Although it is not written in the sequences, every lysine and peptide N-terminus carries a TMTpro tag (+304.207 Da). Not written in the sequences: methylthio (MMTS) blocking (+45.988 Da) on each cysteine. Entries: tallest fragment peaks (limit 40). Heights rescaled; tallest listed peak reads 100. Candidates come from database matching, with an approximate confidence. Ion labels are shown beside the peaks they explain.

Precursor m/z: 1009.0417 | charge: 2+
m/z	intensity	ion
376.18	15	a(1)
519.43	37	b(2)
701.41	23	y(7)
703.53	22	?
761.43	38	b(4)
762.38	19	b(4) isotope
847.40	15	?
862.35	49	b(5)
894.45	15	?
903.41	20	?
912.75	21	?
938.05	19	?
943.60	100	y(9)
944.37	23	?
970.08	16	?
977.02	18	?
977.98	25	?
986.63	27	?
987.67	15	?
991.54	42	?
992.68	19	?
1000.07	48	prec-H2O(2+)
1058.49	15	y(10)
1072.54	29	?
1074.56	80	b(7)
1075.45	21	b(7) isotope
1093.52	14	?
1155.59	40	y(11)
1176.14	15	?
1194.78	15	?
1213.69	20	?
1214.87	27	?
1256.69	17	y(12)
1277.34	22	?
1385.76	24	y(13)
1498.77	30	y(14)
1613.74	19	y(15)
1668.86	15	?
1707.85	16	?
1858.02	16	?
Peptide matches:
1) VDIETPN(deam)LEGTLTGPR (99%)
PTMs: deamidation on N7 | Calculated mass: 2016.0700 Da | Error: -0.6 ppm | Bonds covered: 8 of 15 | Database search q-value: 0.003 | Species: Homo sapiens | Precursor neutral mass: 2016.069 Da

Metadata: Biological source: Homo sapiens. Digest: trypsin. Run on Orbitrap Fusion Lumos, fragmented with CID. Fragment masses are of low resolution, good to about 0.5 m/z.